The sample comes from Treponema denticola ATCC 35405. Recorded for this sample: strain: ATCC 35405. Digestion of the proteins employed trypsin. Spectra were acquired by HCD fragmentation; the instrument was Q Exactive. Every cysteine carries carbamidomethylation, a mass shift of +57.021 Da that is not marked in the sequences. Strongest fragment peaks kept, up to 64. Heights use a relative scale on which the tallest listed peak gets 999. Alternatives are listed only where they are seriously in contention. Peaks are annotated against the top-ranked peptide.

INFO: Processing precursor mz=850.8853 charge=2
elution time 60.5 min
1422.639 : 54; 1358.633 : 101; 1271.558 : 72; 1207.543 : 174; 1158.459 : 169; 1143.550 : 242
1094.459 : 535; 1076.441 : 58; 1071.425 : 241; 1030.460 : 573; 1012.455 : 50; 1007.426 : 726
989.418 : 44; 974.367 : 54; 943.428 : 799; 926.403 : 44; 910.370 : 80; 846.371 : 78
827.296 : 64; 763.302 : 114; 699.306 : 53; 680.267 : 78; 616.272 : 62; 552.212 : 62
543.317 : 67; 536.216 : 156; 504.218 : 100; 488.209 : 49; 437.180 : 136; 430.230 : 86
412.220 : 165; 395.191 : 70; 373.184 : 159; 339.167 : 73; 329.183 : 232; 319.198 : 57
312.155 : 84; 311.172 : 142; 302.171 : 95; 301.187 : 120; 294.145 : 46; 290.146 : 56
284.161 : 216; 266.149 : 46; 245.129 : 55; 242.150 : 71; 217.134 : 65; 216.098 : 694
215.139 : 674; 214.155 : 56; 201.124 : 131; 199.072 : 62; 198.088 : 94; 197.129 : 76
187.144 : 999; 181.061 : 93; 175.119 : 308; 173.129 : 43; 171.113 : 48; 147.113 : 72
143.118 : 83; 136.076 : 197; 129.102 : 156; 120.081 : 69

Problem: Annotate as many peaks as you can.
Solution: 120.081 (F immonium) | 175.119 (y1) | 187.144 (a2) | 197.129 (b2-18) | 215.139 (b2) | 284.161 (b3-18) | 290.146 (y2) | 302.171 (b3) | 311.172 (internal LSQ-18) | 329.183 (internal LSQ) | 373.184 (y3-64) | 412.220 (b4-18) | 430.230 (b4) | 437.180 (y3) | 488.209 (y4-64) | 504.218 (y8-64^2) | 536.216 (y8^2) | 543.317 (b5) | 552.212 (y4) | 616.272 (y5-64) | 680.267 (y5) | 763.302 (y6-64) | 827.296 (y6) | 910.370 (y7-64) | 974.367 (y7) | 1007.426 (y8-64) | 1071.425 (y8) | 1094.459 (y9-64) | 1158.459 (y9) | 1207.543 (y10-64) | 1422.639 (y12-64)

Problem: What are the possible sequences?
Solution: TLSQLSPFM(+15.99)QDM(+15.99)DR
P(correct): 0.99

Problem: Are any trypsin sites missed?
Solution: Zero missed sites.

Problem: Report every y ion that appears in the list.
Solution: y1, y2, y3, y4, y5, y6, y7, y8 and y9.